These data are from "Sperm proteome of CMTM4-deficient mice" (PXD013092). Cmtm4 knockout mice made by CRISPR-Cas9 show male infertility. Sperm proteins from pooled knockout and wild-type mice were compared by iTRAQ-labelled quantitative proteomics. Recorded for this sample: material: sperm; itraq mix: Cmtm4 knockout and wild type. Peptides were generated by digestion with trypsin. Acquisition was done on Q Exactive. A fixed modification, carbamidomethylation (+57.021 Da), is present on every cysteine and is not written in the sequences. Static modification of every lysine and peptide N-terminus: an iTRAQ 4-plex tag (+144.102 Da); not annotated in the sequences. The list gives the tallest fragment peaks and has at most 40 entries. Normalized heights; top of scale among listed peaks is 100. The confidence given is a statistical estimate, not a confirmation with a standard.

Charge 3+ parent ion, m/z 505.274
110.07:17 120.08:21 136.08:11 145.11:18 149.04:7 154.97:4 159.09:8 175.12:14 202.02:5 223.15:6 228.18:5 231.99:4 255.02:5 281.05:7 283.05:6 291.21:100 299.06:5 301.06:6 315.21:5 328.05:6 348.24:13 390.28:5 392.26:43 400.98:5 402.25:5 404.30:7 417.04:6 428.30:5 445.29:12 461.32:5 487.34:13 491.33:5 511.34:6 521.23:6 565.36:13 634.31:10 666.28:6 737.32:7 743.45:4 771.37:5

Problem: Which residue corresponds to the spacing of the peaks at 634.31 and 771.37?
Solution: gap=137.06; residue=histidine (H); residue mass=137.06

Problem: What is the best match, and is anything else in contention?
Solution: AVLTVDHLCWR
Probability: 99%

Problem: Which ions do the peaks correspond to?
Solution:
Imm-H	110.07
cleaved tag	145.11
Imm-W	159.09
y1	175.12
b2	315.21
b3	428.30
b4-18	511.34
y3	521.23
y4	634.31
b6	743.45
y5	771.37